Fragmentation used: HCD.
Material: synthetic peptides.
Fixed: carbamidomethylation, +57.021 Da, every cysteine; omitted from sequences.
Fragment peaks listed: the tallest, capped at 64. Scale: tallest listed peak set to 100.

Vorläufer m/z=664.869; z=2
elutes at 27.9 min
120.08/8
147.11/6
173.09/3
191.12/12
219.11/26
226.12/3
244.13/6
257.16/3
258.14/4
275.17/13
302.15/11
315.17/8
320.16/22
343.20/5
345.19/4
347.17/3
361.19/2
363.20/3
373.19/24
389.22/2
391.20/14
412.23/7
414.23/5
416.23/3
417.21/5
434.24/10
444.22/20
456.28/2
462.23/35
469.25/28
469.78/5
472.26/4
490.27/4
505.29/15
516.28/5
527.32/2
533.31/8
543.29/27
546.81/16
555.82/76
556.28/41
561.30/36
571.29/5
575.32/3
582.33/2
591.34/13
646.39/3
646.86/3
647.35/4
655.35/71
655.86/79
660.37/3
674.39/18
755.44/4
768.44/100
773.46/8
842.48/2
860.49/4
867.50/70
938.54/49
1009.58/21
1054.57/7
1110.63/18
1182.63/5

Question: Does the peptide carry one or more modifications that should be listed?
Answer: No reportable modification.

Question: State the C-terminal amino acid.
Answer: That is lysine (K).

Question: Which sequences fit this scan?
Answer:
1. FATAAVIVSGHQK [0.99]

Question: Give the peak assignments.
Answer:
147.11	y1
275.17	y2
412.23	y3
469.25	y4
556.28	y5
655.35	y6
768.44	y7
867.50	y8
938.54	y9
469.78	y9(2+)
1009.58	y10
505.29	y10(2+)
1110.63	y11
555.82	y11(2+)
591.34	y12(2+)
219.11	b2
320.16	b3
391.20	b4
462.23	b5
561.30	b6
674.39	b7
773.46	b8
860.49	b9
1054.57	b11
1182.63	b12
257.16	y2-18
258.14	y2-17
546.81	y11-18(2+)
582.33	y12-18(2+)
302.15	b3-18
373.19	b4-18
444.22	b5-18
543.29	b6-18
755.44	b8-18
842.48	b9-18
191.12	a2
363.20	a4
434.24	a5
533.31	a6
646.39	a7
655.86	p-18(2+)
173.09	AT internal
226.12	ATA-18 internal
244.13	ATA internal
315.17	ATAA internal
343.20	TAAV internal
120.08	immonium F

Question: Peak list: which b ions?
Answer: b2, b3, b4, b5, b6, b7, b8, b9, b11 and b12.

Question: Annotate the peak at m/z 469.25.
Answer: You are looking at y4 at m/z 469.25, which corresponds to the last 4 residues (GHQK), charge 1+.

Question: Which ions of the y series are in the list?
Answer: y1, y2, y3, y4, y5, y6, y7, y8, y9, y10, y11 and y12.